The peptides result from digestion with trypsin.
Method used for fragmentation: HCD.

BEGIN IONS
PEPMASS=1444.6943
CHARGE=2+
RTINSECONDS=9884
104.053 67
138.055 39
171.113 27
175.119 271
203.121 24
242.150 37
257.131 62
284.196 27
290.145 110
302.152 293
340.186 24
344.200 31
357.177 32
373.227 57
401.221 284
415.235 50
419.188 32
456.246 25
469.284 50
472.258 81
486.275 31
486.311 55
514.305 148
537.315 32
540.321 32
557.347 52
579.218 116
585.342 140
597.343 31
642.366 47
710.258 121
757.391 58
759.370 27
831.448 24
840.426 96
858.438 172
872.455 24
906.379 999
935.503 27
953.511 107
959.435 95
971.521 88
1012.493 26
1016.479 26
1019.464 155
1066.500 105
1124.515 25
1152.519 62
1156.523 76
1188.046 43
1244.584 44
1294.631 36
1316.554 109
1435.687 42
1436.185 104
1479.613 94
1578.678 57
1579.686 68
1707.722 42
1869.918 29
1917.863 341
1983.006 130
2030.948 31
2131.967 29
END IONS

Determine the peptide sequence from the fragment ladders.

With a charge of 2+, the precursor at m/z 1444.6943 amounts to 2887.374 Da as a neutral molecule.

y fragments, read from the C-terminus, starting with one water and one proton (19.018):
y1 175.119: +156.101 = R
y2 290.145: +115.026 = D
y3 419.188: +129.043 = E
y4 579.218: +160.030 = C(+57.02)
y5 710.258: +131.040 = M
y7 906.379: +196.121 = a gap consistent with P + V
y8 1019.464: +113.085 = L/I
y9 1156.523: +137.059 = H
y10 1316.554: +160.031 = C(+57.02)
y11 1479.613: +163.059 = Y
y12 1578.678: +99.065 = V
y13 1707.722: +129.044 = E
y15 1917.863: +210.141 = a gap consistent with L/I + P
y16 2030.948: +113.085 = L/I
How far from the last y ion to MH+? 857.43 = a gap that this step does not resolve

From the N-terminus, the b series, with one proton (1.007) as its origin:
b2 171.113: +170.106 = a gap consistent with A + V, or G + L/I
b3 302.152: +131.039 = M
b4 401.221: +99.069 = V
b5 514.305: +113.084 = L/I
b6 585.342: +71.037 = A
b7 642.366: +57.024 = G
b8 757.391: +115.025 = D
b9 858.438: +101.047 = T
b10 971.521: +113.083 = L/I
b(n) 1869.918: +898.397 = a gap that this step does not resolve
b(n) 1983.006: +113.088 = L/I

Sequence with mass gaps: {170.106}MVLAGDTL{210.141}EVYC(cam)HL{196.121}MC(cam)EDR. Each L may be isoleucine.

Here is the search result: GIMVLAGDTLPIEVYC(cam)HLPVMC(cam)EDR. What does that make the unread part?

170.106: GI, 170.106 by calculation
210.141: PI, 210.137 by calculation
196.121: PV, 196.121 by calculation
Calculated mass 2887.374 Da; observed 2887.374 Da.

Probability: 99%
Marked peaks: y_1 = 175.119 | y_2 = 290.145 | y_3 = 419.188 | y_4 = 579.218 | y_5 = 710.258 | y_7 = 906.379 | y_8 = 1019.464 | y_9 = 1156.523 | y_10 = 1316.554 | y_11 = 1479.613 | y_12 = 1578.678 | y_13 = 1707.722 | y_15 = 1917.863 | y_15(2+) = 959.435 | y_16 = 2030.948 | y_17(2+) = 1066.500 | y_19(2+) = 1152.519 | y_20(2+) = 1188.046 | y_21(2+) = 1244.584 | b_2 = 171.113 | b_3 = 302.152 | b_4 = 401.221 | b_5 = 514.305 | b_6 = 585.342 | b_7 = 642.366 | b_8 = 757.391 | b_9 = 858.438 | b_10 = 971.521 | b_17 = 1869.918 | b_18 = 1983.006 | b_9-H2O = 840.426 | b_10-H2O = 953.511 | a_4 = 373.227 | a_5 = 486.311 | a_6 = 557.347 | precursor-H2O(2+) = 1435.687 | precursor-NH3(2+) = 1436.185 | internal LAG = 242.150 | internal VLA = 284.196 | internal PIE = 340.186 | internal IMV = 344.200 | internal LAGD = 357.177 | internal MVLA = 415.235 | Imm-M = 104.053 | y_12 M+1 = 1579.686